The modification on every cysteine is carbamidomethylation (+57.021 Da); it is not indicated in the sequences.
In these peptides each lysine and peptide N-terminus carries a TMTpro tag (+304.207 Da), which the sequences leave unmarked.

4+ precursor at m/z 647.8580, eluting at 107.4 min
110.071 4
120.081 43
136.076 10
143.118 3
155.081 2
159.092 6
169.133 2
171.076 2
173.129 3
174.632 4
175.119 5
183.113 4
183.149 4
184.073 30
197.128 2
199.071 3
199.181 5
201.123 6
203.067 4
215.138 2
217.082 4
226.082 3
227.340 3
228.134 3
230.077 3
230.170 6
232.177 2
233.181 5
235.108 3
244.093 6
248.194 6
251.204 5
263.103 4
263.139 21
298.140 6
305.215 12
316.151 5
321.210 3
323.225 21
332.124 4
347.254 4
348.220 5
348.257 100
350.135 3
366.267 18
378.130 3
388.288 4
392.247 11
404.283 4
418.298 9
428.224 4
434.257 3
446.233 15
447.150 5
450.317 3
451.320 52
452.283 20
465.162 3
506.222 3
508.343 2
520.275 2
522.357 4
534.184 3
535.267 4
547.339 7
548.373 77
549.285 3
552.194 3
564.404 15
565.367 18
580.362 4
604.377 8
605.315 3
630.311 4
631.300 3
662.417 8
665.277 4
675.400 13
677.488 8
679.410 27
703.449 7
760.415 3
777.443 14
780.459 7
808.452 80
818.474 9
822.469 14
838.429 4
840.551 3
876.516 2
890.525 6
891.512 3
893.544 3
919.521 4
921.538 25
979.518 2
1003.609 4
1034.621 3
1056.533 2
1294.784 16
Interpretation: FLNEIISDFDSLLDNPK (confidence 0.99)
Explained intensity: 44%; Bonds covered: 12 of 16; Protein match: Adenylate cyclase type 3 (Adcy3, P21932); Taxon: Rattus norvegicus; Measured neutral mass: 2587.403 Da; Residues whose order the peaks leave open: S7-S11
Peaks accounted for: immonium F = 120.08; ISD-H2O internal = 298.14; cleaved tag = 305.22; ISD internal = 316.15; SDF-H2O internal = 332.12; SDF internal = 350.14; DFD internal = 378.13; y1 = 451.32; b1 = 452.28; SDFD internal = 465.16; y2 = 548.37; b2 = 565.37; y3 = 662.42; b3 = 679.41; y4-NH3 = 760.42; y4 = 777.44; a4 = 780.46; b4 = 808.45; y5 = 890.53; a5 = 893.54; b5 = 921.54; y6 = 1003.61; b6 = 1034.62

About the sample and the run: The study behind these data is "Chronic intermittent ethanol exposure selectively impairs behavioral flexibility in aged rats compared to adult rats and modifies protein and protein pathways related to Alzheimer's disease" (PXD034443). The biological source of the sample is Rattus norvegicus. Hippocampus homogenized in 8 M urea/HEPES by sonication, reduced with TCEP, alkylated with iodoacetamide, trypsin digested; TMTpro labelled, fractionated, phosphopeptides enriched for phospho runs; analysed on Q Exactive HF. Sample details: material: hippocampus; time: aged (70 weeks old at start); tmt mix: ethanol gavage and water gavage rats; fraction: 8. enzyme=trypsin. MS used: Q Exactive HF.